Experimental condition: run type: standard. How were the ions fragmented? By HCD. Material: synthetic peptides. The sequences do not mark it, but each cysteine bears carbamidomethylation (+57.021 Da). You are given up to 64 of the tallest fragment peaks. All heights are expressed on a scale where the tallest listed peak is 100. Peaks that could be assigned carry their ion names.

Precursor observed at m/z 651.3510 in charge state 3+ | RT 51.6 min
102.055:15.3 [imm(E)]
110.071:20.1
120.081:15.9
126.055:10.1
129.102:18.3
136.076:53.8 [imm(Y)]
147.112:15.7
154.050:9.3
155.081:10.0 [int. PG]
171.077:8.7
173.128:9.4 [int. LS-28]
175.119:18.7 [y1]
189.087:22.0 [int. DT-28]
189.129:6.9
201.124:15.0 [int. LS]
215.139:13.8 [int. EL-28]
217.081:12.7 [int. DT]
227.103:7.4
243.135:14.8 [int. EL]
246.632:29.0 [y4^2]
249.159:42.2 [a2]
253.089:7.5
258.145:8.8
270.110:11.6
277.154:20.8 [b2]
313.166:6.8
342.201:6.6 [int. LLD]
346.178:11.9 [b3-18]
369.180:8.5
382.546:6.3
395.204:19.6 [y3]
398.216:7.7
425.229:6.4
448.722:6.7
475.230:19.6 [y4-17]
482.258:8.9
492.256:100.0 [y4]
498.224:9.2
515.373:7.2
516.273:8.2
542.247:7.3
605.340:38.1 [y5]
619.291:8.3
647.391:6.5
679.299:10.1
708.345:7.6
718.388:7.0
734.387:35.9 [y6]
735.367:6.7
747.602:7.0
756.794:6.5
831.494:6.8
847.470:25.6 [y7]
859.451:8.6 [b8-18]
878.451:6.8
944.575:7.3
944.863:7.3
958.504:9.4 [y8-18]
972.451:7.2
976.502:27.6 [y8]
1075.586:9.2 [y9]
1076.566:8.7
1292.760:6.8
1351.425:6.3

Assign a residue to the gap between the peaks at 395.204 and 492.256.
The step is 97.052; proline (P) has residue mass 97.053 and matches it.

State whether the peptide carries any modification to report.
No modifications to list.

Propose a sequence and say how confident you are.
  YLSLLDTAVELELPGYR - 99%

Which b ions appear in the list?
b2.